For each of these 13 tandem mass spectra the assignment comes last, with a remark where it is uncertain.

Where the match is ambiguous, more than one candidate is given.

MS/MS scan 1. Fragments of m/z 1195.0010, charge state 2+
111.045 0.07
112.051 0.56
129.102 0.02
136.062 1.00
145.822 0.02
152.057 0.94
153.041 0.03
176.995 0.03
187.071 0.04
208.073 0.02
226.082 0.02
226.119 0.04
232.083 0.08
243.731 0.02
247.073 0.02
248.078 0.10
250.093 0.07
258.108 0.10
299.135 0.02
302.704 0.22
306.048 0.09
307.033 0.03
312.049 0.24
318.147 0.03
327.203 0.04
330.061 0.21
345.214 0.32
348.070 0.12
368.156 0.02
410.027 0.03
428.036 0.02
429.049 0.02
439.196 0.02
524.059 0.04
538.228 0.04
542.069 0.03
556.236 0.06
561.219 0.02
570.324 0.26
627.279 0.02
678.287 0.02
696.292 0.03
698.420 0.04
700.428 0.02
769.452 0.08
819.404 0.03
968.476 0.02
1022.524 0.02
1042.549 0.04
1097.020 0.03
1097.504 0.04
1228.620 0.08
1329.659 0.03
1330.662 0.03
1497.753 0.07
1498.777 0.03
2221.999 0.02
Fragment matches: 345.214 [y3 +PTK], 570.324 [y5 +PQ], 698.420 [y6 +K], 769.452 [y7 +A], 1042.549 [y10 +SGE], 1228.620 [y12 +GE], 1329.659 [y13 +T], 1497.753 [y15 +PA], 187.071 [b2 +DA], 258.108 [b3 +A], 129.102 [y1-H2O], 327.203 [y3-H2O], 819.404 [y17-H3PO4^2+], 556.236 [b7-H3PO4], 627.279 [b8-H3PO4], 1330.662 [y13 13C]
Potential peptides:
#1 DAAASGT(+79.97)AS(+79.97)PATGESGEAKPQPTK, probability 50%
#2 DAAAS(+79.97)GTAS(+79.97)PATGESGEAKPQPTK, probability 50%
The site of the modification is ambiguous.
Protein: Ribosome maturation protein SDO1 (NCU00476, Q7RXW9)

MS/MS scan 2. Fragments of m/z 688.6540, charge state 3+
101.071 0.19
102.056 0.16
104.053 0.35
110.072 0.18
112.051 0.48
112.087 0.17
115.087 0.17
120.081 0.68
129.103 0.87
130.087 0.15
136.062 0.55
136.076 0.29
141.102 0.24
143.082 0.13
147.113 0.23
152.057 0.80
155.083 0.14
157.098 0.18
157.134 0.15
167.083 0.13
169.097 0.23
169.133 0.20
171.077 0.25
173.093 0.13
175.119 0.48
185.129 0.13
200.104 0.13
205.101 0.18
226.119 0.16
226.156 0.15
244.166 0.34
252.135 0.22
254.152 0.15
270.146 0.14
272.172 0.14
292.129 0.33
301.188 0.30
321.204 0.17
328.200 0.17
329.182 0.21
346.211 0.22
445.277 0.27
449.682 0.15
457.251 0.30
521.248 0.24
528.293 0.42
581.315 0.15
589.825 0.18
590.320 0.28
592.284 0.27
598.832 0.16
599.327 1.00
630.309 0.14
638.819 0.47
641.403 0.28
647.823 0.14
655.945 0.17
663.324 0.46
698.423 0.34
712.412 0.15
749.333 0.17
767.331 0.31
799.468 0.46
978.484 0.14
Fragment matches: 147.113 [y1 +K], 346.211 [y3 +QA], 445.277 [y4 +V], 641.403 [y6 +PV], 321.204 [y6^2+], 698.423 [y7 +G], 799.468 [y8 +T], 129.103 [y1-H2O], 130.087 [y1-NH3], 328.200 [y3-H2O], 329.182 [y3-NH3], 457.251 [y9-NH3^2+], 767.331 [b7-H3PO4], 101.071 [imm(Q)], 104.053 [imm(M)]
Potential peptides:
#1 KTSTS(+79.97)S(+79.97)LPATMTGPVVQAK, probability 25%
#2 KTS(+79.97)TSS(+79.97)LPATMTGPVVQAK, probability 20%
#3 KTST(+79.97)SS(+79.97)LPATMTGPVVQAK, probability 15%
#4 KT(+79.97)STSS(+79.97)LPATMTGPVVQAK, probability 10%
The site of the modification is ambiguous.

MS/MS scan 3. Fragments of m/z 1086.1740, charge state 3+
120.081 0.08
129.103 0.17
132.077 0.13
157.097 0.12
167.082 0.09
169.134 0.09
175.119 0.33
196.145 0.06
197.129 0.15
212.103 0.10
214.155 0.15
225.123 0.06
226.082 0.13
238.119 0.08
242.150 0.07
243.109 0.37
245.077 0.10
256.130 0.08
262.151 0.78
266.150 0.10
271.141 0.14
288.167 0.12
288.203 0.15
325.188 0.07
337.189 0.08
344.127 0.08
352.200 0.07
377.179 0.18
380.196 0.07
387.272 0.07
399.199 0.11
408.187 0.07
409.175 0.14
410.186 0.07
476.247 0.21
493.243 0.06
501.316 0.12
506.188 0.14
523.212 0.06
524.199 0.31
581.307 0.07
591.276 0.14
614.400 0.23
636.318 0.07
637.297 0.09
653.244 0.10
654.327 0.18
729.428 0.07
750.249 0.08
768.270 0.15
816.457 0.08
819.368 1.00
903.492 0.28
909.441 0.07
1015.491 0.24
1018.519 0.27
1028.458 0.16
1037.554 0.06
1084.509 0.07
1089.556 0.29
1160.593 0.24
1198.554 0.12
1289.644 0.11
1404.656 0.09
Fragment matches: 175.119 [y1 +R], 262.151 [y2 +S], 377.179 [y3 +D], 476.247 [y4 +V], 591.276 [y5 +D], 819.368 [y7 +PM], 410.186 [y7^2+], 1015.491 [y9 +PV], 157.097 [b2 +GV], 271.141 [b3 +N], 399.199 [b4 +Q], 654.327 [b7 +PSA], 909.441 [b10 +PSA], 1084.509 [y10-H3PO4], 1198.554 [y11-H3PO4], 636.318 [b7-H2O], 637.297 [b7-NH3], 129.103 [a2], 169.134 [PV-CO internal], 197.129 [PV internal], 212.103 [PN internal], 238.119 [PSA-H2O internal], 243.109 [NQ internal], 256.130 [PSA internal], 325.188 [PNL internal], 344.127 [PMD internal], 581.307 [PNLANA internal]
Potential peptides:
#1 GVNQPSAPSAPNLANASGEVVNS(+79.97)PVPMDVDSR, probability 90%
Calculated monoisotopic mass: 3255.4867 Da
Protein: NSDC (NCU02666, Q7SH63)

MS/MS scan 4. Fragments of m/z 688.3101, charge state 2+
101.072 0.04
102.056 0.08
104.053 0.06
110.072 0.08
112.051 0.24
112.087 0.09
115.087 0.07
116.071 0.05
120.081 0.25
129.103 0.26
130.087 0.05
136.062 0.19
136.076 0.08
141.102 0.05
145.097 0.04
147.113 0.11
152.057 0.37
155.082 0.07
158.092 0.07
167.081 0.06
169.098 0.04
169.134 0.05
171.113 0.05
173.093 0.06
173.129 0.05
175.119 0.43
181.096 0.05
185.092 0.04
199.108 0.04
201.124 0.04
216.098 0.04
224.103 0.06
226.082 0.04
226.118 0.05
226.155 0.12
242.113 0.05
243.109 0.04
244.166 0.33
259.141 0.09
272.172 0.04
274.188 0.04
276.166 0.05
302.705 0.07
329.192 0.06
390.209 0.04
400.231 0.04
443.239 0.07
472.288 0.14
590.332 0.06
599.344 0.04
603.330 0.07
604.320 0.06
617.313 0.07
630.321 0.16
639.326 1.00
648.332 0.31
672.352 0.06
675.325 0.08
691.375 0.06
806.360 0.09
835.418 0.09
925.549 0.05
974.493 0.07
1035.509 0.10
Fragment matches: 175.119 [y1 +R], 276.166 [y2 +T], 472.288 [y4 +PV], 603.330 [y5 +M], 173.093 [b2 +AT], 443.239 [b4 +NR], 158.092 [y1-NH3], 672.352 [y6-H3PO4], 835.418 [y7-H3PO4], 155.082 [b2-H2O], 675.325 [b6-H3PO4], 806.360 [b7-H3PO4], 145.097 [a2], 259.141 [a3], 639.326 [parent-H3PO4^2+], 104.053 [imm(M)], 112.087 [imm(R-NH3)], 136.076 [imm(Y)]
Potential peptides:
#1 ATNRYS(+79.97)MPVTR, probability 99%
Calculated monoisotopic mass: 1374.6115 Da
Protein: PUM-HD domain-containing protein (NCU16560, V5IR29)

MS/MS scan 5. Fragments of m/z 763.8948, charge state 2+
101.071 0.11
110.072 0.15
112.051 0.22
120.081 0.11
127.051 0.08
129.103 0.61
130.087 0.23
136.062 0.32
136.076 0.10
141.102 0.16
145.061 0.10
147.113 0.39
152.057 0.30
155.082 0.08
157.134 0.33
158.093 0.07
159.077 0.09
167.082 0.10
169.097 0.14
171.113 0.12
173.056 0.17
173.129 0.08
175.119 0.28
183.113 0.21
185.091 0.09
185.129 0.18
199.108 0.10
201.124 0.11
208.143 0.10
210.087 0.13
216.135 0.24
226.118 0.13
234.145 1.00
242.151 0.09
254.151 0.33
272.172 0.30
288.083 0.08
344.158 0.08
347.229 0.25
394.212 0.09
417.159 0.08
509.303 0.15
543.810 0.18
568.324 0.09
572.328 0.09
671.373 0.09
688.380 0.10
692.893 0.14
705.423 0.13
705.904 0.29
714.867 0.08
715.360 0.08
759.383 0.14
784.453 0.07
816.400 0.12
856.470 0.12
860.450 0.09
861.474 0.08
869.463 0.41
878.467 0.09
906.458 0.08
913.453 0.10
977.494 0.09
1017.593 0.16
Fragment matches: 147.113 [y1 +K], 234.145 [y2 +S], 347.229 [y3 +I], 705.423 [y7], 1017.593 [y10 +PSK], 509.303 [y10^2+], 185.129 [b2 +AL], 242.151 [b3 +G], 129.103 [y1-H2O], 130.087 [y1-NH3], 216.135 [y2-H2O], 688.380 [y7-NH3], 543.810 [y11-H3PO4^2+], 157.134 [a2]
Potential peptides:
#1 ALGTS(+79.97)PSKATSVISK, probability 95%
Calculated monoisotopic mass: 1525.7753 Da
Protein: Serine/threonine-protein kinase apg-1 (apg-1, Q7RX99)

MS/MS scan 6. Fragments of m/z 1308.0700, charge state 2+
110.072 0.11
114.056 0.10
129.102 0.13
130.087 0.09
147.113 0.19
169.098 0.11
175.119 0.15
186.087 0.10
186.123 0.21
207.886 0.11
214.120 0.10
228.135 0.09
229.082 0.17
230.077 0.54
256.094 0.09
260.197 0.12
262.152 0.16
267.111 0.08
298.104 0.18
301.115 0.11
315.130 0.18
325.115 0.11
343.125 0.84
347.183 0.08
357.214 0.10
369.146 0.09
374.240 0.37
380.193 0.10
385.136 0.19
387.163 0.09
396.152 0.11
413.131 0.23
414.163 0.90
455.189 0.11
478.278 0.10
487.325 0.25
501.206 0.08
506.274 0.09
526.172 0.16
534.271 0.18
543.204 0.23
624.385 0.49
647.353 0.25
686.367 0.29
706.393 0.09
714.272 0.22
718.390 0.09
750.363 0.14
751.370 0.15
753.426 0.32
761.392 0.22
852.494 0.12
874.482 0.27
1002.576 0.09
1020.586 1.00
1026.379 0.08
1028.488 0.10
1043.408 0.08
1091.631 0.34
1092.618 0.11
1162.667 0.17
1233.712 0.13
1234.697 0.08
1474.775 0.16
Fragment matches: 147.113 [y1 +K], 260.197 [y2 +I], 374.240 [y3 +N], 487.325 [y4 +L], 624.385 [y5 +H], 753.426 [y6 +E], 852.494 [y7 +V], 1020.586 [y9 +PA], 1091.631 [y10 +A], 1162.667 [y11 +A], 1233.712 [y12 +A], 114.056 [b1 +(+42.01)-A], 229.082 [b2 +D], 343.125 [b3 +N], 414.163 [b4 +A], 543.204 [b5 +E], 714.272 [b7 +NG], 1043.408 [b11], 129.102 [y1-H2O], 130.087 [y1-NH3], 357.214 [y3-NH3], 1002.576 [y9-H2O], 1474.775 [y15-H3PO4], 325.115 [b3-H2O], 396.152 [b4-H2O], 526.172 [b5-NH3], 1026.379 [b11-NH3], 315.130 [a3], 169.098 [AP internal], 186.087 [NA internal], 214.120 [AAA internal], 228.135 [LN internal], 230.077 [DN internal], 267.111 [EH internal], 301.115 [DNA internal], 380.193 [EHL internal], 478.278 [HLNI internal], 534.271 [PAVEH internal], 647.353 [PAVEHL internal], 110.072 [imm(H)]
Potential peptides:
#1 (+42.01)-ADNAENGSGNAGS(+79.97)DAAAPAVEHLNIK, probability 99%
Calculated monoisotopic mass: 2614.1297 Da
Protein: SMT3 (NCU09813, V5IRJ6)

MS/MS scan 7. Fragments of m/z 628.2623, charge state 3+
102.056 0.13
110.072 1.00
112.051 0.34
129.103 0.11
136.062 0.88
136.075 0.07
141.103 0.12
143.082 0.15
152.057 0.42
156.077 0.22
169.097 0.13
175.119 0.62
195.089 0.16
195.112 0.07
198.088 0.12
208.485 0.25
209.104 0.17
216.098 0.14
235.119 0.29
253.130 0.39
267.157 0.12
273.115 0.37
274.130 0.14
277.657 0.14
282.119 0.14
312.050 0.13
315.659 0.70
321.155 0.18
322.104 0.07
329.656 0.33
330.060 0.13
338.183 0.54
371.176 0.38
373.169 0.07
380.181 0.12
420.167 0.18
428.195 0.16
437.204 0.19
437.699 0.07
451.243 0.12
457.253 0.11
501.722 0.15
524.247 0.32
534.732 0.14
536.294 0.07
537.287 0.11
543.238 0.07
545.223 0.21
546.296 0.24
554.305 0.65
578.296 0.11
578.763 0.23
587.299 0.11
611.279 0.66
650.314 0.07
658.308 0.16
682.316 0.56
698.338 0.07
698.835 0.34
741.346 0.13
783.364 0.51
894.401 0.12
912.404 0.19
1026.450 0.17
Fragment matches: 175.119 [y1 +R], 338.183 [y2 +Y], 524.247 [y4 +GE], 611.279 [y5 +S], 682.316 [y6 +A], 783.364 [y7 +T], 912.404 [y8 +E], 1026.450 [y9 +N], 195.089 [b2 +HG], 282.119 [b3 +S], 322.104 [b6^2+ +HGS(+79.97)], 321.155 [y2-NH3], 894.401 [y8-H2O], 545.223 [b6-H3PO4], 273.115 [b6-H3PO4^2+], 658.308 [b7-H3PO4], 329.656 [b7-H3PO4^2+], 380.181 [b8-H3PO4^2+], 420.167 [b8-H2O^2+], 437.204 [b9-H3PO4^2+], 501.722 [b10-H3PO4^2+], 198.088 [TN-H2O internal], 216.098 [TN internal], 102.056 [imm(E)], 110.072 [imm(H)], 136.075 [imm(Y)]
Potential peptides:
#1 HGSHGS(+79.97)LTNETASGEYR, probability 75%
#2 HGS(+79.97)HGSLTNETASGEYR, probability 25%
The site of the modification is ambiguous.
Protein: Transcription factor vib-1 (vib-1, Q9C2N1)

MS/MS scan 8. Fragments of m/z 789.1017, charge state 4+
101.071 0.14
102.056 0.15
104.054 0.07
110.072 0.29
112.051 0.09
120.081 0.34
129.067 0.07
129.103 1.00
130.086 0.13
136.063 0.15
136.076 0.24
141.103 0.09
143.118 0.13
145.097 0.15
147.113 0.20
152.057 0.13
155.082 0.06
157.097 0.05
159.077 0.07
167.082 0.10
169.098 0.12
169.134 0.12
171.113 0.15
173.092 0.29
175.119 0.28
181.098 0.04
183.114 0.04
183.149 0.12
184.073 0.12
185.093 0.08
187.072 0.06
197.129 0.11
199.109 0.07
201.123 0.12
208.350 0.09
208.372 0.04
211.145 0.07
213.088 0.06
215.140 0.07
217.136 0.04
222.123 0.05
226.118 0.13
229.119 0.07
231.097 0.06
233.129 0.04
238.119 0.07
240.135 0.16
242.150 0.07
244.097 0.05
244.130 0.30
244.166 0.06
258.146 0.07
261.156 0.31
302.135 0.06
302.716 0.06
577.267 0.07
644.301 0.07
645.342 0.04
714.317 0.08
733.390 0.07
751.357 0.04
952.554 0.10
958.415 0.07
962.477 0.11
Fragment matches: 147.113 [y1 +K], 261.156 [y2 +N], 577.267 [y5 +NSD], 714.317 [y6 +H], 258.146 [b2 +KE], 129.103 [y1-H2O], 130.086 [y1-NH3], 244.130 [y2-NH3], 240.135 [b2-H2O], 185.093 [b3-H2O^2+], 958.415 [b10-H3PO4], 302.135 [ATE internal], 102.056 [imm(E)], 110.072 [imm(H)]
Potential peptides:
#1 KEEGAEGSTS(+79.97)PATEALKDITNETHNSDNK, probability 50%
#2 KEEGAEGS(+79.97)TSPATEALKDITNETHNSDNK, probability 10%
#3 KEEGAEGSTSPATEALKDIT(+79.97)NETHNSDNK, probability 10%
#4 KEEGAEGST(+79.97)SPATEALKDITNETHNSDNK, probability 10%
The site of the modification is ambiguous.

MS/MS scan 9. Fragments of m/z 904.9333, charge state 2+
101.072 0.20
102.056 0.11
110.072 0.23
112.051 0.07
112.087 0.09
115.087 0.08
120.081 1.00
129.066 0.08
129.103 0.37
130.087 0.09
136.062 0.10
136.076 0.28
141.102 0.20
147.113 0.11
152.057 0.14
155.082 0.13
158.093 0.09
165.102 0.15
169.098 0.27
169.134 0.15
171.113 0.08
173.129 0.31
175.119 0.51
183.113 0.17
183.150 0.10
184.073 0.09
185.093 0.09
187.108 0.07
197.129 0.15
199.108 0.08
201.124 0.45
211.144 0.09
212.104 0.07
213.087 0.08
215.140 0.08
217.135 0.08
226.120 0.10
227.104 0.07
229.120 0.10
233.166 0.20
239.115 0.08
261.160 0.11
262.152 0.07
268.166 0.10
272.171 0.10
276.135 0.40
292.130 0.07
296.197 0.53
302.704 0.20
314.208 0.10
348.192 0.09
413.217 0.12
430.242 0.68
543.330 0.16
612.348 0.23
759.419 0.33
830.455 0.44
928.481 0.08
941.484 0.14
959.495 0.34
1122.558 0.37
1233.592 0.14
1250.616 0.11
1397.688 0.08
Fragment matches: 175.119 [y1 +R], 262.152 [y2 +S], 430.242 [y4 +PA], 543.330 [y5 +L], 201.124 [b2 +IS], 314.208 [b3 +L], 158.093 [y1-NH3], 413.217 [y4-NH3], 612.348 [y6-H3PO4], 759.419 [y7-H3PO4], 830.455 [y8-H3PO4], 959.495 [y9-H3PO4], 1122.558 [y10-H3PO4], 1250.616 [y11-H3PO4], 1397.688 [y12-H3PO4], 183.113 [b2-H2O], 296.197 [b3-H2O], 173.129 [a2], 141.102 [PA-CO internal], 169.098 [PA internal], 183.150 [LP-CO internal], 211.144 [LP internal], 233.166 [LF-CO internal], 261.160 [LF internal], 276.135 [FQ internal], 292.130 [QY internal], 348.192 [SLF internal], 101.072 [imm(Q)], 102.056 [imm(E)], 112.087 [imm(R-NH3)], 120.081 [imm(F)], 136.076 [imm(Y)]
Potential peptides:
#1 ISLFQYEAFS(+79.97)LPASR, probability 99%
Calculated monoisotopic mass: 1807.8546 Da
Protein: non-specific serine/threonine protein kinase (stk-30, Q7RX41)

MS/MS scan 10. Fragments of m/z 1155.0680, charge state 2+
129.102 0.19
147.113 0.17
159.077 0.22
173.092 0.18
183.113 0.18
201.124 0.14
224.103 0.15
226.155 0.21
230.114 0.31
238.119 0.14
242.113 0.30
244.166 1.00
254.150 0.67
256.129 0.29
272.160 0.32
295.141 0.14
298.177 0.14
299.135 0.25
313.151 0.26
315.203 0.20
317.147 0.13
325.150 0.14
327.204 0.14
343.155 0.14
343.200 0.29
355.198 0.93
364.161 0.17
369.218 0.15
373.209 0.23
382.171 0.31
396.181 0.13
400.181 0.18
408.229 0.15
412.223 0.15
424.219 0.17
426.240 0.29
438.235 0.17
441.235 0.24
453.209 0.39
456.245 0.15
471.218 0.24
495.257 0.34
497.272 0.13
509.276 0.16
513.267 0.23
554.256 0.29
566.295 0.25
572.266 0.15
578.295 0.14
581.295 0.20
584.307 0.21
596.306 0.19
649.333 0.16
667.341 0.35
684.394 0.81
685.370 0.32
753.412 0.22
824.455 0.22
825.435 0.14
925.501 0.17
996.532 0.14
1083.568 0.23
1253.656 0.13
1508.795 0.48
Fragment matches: 147.113 [y1 +K], 244.166 [y2 +P], 373.209 [y3 +E], 684.394 [y6 +PTL], 201.124 [b2 +LS], 272.160 [b3 +A], 343.200 [b4 +A], 129.102 [y1-H2O], 226.155 [y2-H2O], 355.198 [y3-H2O], 753.412 [y7-H3PO4], 824.455 [y8-H3PO4], 925.501 [y9-H3PO4], 996.532 [y10-H3PO4], 1083.568 [y11-H3PO4], 1508.795 [y16-H3PO4], 183.113 [b2-H2O], 254.150 [b3-H2O], 412.223 [b5-H2O], 513.267 [b6-H2O], 584.307 [b7-H2O], 315.203 [a4], 159.077 [SA internal], 173.092 [TA internal], 230.114 [SAA internal], 238.119 [PSA-H2O internal], 256.129 [PSA internal], 317.147 [SAAS internal], 441.235 [PTLE internal]
Potential peptides:
#1 LSAASTATPSAVASATAS(+79.97)PTLEPK, probability 99%
Calculated monoisotopic mass: 2308.1199 Da
Protein: Glycogenin (gnn, V5ILS6)

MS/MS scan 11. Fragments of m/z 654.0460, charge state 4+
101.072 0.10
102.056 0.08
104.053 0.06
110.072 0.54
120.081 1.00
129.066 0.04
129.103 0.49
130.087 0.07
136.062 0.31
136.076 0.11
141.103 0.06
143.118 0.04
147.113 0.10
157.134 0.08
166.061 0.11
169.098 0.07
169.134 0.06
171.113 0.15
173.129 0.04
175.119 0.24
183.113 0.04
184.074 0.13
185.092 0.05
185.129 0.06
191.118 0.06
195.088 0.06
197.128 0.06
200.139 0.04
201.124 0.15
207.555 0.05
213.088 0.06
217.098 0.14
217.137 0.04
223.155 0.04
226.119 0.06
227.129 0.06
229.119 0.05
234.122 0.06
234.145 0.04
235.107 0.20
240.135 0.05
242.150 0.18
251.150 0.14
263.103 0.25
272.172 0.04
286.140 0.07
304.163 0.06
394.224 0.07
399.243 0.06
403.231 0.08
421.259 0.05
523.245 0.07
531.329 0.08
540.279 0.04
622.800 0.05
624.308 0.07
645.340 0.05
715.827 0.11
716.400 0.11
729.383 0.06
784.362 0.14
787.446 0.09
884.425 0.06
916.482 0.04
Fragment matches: 175.119 [y1 +R], 304.163 [y2 +E], 403.231 [y3 +V], 531.329 [y4 +K], 716.400 [y6 +GQ], 787.446 [y7 +A], 394.224 [y7^2+], 916.482 [y8 +E], 784.362 [y22^3+], 263.103 [b2 +FD], 622.800 [y12-H3PO4^2+], 715.827 [y14-H3PO4^2+], 884.425 [y17-H3PO4^2+], 235.107 [a2], 129.066 [GA internal], 143.118 [LG-CO internal], 157.134 [AL-CO internal], 171.113 [LG internal], 173.129 [SL-CO internal], 183.113 [SL-H2O internal], 185.129 [AL internal], 195.088 [HG internal], 201.124 [SL internal], 223.155 [LH-CO internal], 229.119 [DL internal], 242.150 [LGA internal], 251.150 [LH internal], 286.140 [DLG internal], 101.072 [imm(Q)], 102.056 [imm(E)], 104.053 [imm(M)], 110.072 [imm(H)], 120.081 [imm(F)]
Potential peptides:
#1 FDLGALMSLHGES(+79.97)GSDEAGQKVER, probability 55%
#2 FDLGALMSLHGESGS(+79.97)DEAGQKVER, probability 35%
The site of the modification is ambiguous.
Protein: Small ribosomal subunit protein eS1 (rps1, Q871N9)

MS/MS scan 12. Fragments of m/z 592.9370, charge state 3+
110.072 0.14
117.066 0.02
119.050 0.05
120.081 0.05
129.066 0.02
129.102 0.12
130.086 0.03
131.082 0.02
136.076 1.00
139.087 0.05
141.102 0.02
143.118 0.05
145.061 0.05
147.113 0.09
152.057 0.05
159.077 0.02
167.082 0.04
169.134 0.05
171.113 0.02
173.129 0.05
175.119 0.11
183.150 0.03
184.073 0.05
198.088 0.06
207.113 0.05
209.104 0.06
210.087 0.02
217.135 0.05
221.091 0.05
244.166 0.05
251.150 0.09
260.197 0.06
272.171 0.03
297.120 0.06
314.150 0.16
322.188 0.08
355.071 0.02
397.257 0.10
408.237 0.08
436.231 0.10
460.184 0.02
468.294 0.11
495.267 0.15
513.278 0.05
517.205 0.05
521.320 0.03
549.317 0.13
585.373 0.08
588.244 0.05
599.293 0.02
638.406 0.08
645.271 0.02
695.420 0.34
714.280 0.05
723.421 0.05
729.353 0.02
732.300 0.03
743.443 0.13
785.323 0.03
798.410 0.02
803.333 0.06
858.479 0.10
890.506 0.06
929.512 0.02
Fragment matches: 147.113 [y1 +K], 260.197 [y2 +L], 397.257 [y3 +H], 468.294 [y4 +A], 695.420 [y7 +GGI], 858.479 [y8 +Y], 145.061 [b2 +SG], 129.102 [y1-H2O], 130.086 [y1-NH3], 117.066 [a2], 129.066 [GA internal], 131.082 [GT-CO internal], 143.118 [GI-CO internal], 159.077 [GT internal], 171.113 [GI internal], 209.104 [AH internal], 221.091 [YG internal], 251.150 [HL internal], 322.188 [IAH internal], 110.072 [imm(H)], 136.076 [imm(Y)]
Potential peptides:
#1 SGTS(+79.97)YGAGSAYGGIAHLK, probability 45%
#2 SGT(+79.97)SYGAGSAYGGIAHLK, probability 20%
#3 SGTSYGAGS(+79.97)AYGGIAHLK, probability 15%
#4 SGTSY(+79.97)GAGSAYGGIAHLK, probability 10%
The site of the modification is ambiguous.
Protein: MHD domain-containing protein (NCU04427, Q7RZ47)

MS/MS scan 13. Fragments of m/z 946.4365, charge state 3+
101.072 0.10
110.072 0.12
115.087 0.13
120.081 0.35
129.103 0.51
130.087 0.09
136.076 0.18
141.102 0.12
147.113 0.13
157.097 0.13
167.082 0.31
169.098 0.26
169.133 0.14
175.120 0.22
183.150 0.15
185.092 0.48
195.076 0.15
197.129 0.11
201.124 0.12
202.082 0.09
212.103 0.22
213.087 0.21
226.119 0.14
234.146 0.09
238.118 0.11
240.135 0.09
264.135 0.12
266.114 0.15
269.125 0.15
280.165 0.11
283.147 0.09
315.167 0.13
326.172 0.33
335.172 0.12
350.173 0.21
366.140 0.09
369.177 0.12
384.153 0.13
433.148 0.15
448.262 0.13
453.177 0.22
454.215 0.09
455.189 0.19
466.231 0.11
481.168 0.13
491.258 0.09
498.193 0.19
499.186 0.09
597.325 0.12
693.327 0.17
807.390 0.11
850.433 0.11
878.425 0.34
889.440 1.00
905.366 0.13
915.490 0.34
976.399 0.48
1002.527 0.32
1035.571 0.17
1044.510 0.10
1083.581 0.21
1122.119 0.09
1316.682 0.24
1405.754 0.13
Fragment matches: 175.120 [y1 +R], 693.327 [y6], 889.440 [y8 +PV], 1002.527 [y9 +L], 1316.682 [y12 +SNI], 905.366 [b9], 976.399 [b10 +A], 283.147 [b3-H3PO4], 807.390 [b9-H3PO4], 878.425 [b10-H3PO4], 240.135 [AAP internal], 315.167 [ISN internal], 433.148 [APS(+79.97)P internal], 110.072 [imm(H)]
Potential peptides:
#1 RGS(+79.97)HATSGAAPS(+79.97)PAISNILPVTSESNR, probability 65%
#2 RGSHATS(+79.97)GAAPS(+79.97)PAISNILPVTSESNR, probability 10%
#3 RGSHAT(+79.97)SGAAPS(+79.97)PAISNILPVTSESNR, probability 10%
The site of the modification is ambiguous.
Protein: General negative regulator of transcription subunit 4 (NCU04073, Q7RZE6)

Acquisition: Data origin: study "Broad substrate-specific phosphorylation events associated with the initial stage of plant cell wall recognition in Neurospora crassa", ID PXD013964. Derived from Neurospora crassa. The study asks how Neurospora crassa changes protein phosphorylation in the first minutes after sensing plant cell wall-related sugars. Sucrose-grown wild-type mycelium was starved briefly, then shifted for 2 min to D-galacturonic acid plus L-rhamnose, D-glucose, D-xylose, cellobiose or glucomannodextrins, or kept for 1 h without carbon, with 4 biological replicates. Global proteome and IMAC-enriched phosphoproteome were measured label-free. Digestion of the proteins employed trypsin. Instrument of acquisition: Q Exactive.